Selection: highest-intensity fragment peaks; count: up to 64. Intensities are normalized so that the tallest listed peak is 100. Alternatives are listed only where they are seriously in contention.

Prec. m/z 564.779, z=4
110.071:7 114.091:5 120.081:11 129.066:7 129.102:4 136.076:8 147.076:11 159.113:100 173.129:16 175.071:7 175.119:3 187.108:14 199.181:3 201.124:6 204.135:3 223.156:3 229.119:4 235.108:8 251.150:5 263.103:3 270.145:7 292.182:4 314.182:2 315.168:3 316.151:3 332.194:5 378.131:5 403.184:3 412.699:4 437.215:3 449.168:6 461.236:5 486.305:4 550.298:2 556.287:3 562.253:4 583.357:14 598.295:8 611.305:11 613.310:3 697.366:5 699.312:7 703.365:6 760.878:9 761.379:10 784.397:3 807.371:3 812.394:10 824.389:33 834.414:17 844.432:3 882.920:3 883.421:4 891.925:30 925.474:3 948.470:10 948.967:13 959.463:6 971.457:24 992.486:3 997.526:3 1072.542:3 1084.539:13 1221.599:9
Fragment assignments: 204.135 (y2) | 332.194 (y3) | 461.236 (y4) | 598.295 (y5) | 824.389 (y7) | 412.699 (y7++) | 971.457 (y8) | 1084.539 (y9) | 1221.599 (y10) | 611.305 (y10++) | 703.365 (y12++) | 760.878 (y13++) | 834.414 (y14++) | 891.925 (y15++) | 948.470 (y16++) | 187.108 (b2) | 129.102 (y1-H2O) | 314.182 (y3-H2O) | 315.168 (y3-NH3) | 807.371 (y7-NH3) | 882.920 (y15-H2O++) | 883.421 (y15-NH3++) | 159.113 (a2) | 147.076 (int(SS-CO)) | 175.071 (int(SS)) | 223.156 (int(LH-CO)) | 229.119 (int(LD)) | 235.108 (int(DF-CO)) | 251.150 (int(LH)) | 263.103 (int(DF)) | 378.131 (int(DFD)) | 403.184 (int(SSLD)) | 449.168 (int(DFDA)) | 110.071 (Imm-H) | 120.081 (Imm-F) | 761.379 (y13++ M+1) | 948.967 (y16++ M+1)
Candidate: SVSSLDFDALHLFPEHEQGK, probability 0.99
PTMs: none
Molecular formula: C101H150N26O33
Calculated monoisotopic mass: 2255.0859 Da
Intensity explained: 75%
Bond coverage: 14 of 19
Order taken from the database: S1-V2, A9-L10, P14-E15, G19-K20
Probably co-isolated: ISDILFFDR [z=2] - 175.119 (y1) | 201.124 (b2) | 316.151 (b3) | 437.215 (y3) | 697.366 (y5) | 925.474 (y7)

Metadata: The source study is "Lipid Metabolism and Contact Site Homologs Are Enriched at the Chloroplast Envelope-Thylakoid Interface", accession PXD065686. Organism(s): Lathyrus oleraceus. Protease used: trypsin. The mass spectrometer used for acquisition was Orbitrap Eclipse.